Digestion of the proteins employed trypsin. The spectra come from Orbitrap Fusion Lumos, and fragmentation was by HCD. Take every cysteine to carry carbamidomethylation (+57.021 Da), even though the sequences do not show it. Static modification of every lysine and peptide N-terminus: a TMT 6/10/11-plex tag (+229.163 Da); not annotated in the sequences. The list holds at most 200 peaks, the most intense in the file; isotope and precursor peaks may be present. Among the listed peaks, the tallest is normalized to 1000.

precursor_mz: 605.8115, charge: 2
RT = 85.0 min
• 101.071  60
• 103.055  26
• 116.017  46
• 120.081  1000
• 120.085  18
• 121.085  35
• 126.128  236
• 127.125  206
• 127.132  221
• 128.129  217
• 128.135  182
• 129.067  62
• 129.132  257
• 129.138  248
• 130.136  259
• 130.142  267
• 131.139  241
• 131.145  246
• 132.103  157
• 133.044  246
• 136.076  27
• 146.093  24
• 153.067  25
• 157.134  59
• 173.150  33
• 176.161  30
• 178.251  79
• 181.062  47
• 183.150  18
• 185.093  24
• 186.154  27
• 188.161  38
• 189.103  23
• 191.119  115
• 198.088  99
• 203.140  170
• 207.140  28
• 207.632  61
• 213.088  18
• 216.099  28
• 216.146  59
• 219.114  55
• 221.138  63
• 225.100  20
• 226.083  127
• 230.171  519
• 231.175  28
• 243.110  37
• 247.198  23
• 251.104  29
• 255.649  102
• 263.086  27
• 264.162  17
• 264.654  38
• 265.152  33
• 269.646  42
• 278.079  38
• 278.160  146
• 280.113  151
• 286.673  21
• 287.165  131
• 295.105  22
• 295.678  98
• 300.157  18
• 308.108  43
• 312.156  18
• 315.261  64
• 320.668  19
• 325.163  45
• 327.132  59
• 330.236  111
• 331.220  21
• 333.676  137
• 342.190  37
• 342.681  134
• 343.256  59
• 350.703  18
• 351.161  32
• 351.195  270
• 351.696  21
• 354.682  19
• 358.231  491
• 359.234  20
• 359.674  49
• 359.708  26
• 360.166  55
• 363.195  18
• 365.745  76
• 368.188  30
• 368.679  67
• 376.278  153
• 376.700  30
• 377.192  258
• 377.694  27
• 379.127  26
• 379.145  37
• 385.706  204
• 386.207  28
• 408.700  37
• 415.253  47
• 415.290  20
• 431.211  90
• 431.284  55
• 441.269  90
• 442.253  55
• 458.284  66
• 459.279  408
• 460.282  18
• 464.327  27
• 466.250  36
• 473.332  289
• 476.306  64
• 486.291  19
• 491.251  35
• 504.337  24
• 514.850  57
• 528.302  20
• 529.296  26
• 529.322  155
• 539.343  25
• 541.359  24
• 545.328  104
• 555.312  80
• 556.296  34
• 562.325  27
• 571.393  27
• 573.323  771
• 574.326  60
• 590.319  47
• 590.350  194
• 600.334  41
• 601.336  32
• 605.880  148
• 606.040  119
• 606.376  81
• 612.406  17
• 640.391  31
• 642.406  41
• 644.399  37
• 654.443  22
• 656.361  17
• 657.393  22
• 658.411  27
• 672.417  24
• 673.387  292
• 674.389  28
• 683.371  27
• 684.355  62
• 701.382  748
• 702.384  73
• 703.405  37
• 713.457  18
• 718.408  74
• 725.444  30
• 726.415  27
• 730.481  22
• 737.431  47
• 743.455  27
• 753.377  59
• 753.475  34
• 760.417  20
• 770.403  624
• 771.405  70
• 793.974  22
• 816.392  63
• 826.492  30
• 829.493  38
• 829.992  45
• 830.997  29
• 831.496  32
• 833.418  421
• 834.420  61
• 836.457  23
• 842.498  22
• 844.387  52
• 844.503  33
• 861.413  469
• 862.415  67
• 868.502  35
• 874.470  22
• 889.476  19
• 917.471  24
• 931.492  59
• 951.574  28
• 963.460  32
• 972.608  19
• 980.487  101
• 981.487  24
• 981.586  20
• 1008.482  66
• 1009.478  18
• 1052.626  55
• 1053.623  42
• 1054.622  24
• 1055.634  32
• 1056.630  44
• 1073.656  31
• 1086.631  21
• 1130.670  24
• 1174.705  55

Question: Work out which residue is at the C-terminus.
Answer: Residue: leucine or isoleucine (L/I).

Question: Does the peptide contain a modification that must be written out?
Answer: No.

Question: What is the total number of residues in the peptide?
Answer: Number of residues: 8.

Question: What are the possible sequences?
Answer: QTNQCFAL, probability 0.99

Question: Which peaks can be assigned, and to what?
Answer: 132.103 y1, 203.140 y2, 358.231 b1, 459.279 b2, 573.323 b3, 701.382 b4, 861.413 b5, 1008.482 b6, 441.269 b2-H2O, 442.253 b2-NH3, 555.312 b3-H2O, 556.296 b3-NH3, 683.371 b4-H2O, 684.355 b4-NH3, 844.387 b5-NH3, 330.236 a1, 431.284 a2, 545.328 a3, 673.387 a4, 833.418 a5, 980.487 a6, 379.145 CFA internal, 101.071 imm Q, 120.081 imm F, 133.044 imm C(cam), 230.171 tag ion, 126.128 tag reporter, 127.125 tag reporter, 127.132 tag reporter, 128.129 tag reporter, 128.135 tag reporter, 129.132 tag reporter, 129.138 tag reporter, 130.136 tag reporter, 130.142 tag reporter, 131.139 tag reporter, 131.145 tag reporter, 121.085 imm F isotope, 231.175 tag ion isotope, 359.234 b1 isotope, 460.282 b2 isotope, 574.326 b3 isotope, 674.389 a4 isotope, 702.384 b4 isotope, 834.420 a5 isotope, 862.415 b5 isotope, 981.487 a6 isotope, 1009.478 b6 isotope
Looks chimeric with: TCVIGNGVVVDPK/3 at m/z 606.02, with 376.278 y1, 473.332 y2, 491.251 b2, 590.319 b3, 703.405 b4, 874.470 b6, 931.492 b7, 1056.630 y8